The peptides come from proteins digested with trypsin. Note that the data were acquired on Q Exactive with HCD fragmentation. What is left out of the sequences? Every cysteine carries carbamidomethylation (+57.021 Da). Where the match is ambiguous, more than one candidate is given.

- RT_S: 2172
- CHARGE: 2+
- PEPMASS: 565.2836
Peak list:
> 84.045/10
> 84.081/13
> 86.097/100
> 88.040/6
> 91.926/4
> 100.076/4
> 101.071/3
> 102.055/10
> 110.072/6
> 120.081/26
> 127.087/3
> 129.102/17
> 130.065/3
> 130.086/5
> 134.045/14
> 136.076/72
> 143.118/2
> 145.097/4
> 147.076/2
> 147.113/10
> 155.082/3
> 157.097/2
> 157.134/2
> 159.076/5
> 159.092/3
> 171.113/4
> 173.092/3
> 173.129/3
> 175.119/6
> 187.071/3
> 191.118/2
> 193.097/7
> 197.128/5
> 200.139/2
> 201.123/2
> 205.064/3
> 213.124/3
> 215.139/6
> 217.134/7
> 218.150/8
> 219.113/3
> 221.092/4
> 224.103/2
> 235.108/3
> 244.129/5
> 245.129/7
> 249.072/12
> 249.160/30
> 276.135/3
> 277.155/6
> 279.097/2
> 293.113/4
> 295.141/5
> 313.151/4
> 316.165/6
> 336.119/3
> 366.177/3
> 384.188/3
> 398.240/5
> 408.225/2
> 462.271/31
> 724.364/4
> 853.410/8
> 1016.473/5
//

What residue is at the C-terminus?
Lysine, K.

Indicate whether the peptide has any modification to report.
No, none to report.

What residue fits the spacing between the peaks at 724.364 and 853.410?
The distance between the peaks is 129.046, which fits the residue mass of glutamate (E), 129.043.

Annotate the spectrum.
- imm L/I, 86.10
- imm Y, 136.08
- y4, 462.27
- a2, 249.16
- imm F, 120.08
- y1-H2O, 129.10
- imm K-NH3, 84.08
- imm E, 102.06
- imm E-H2O, 84.05
- y1, 147.11
- y2, 218.15
- y7, 853.41
- internal PF-CO, 217.13
- internal PF, 245.13
- imm D, 88.04
- internal PFA, 316.17
- b2, 277.16
- y1-NH3, 130.09
- y8, 1016.47
- y6, 724.36
- internal YE, 293.11
- internal FA, 219.11
- y2-NH3, 201.12
- y2-H2O, 200.14
- internal FA-CO, 191.12

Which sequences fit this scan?
* IYEFDPFAK (99%)

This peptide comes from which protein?
Pyruvate, phosphate dikinase (Cthe_1308, A3DF11, Acetivibrio thermocellus), residues 794 to 802; the same sequence is also encoded elsewhere (other genes: 1).

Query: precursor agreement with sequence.
Compared with the calculated m/z (565.2819), the error amounts to +3.1 ppm.

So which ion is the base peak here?
Ion imm L/I is the peak at m/z 86.097: the immonium ion of leucine or isoleucine.

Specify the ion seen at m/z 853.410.
The ion at m/z 853.410 is y7, corresponding to the last 7 residues (EFDPFAK), charge 1+.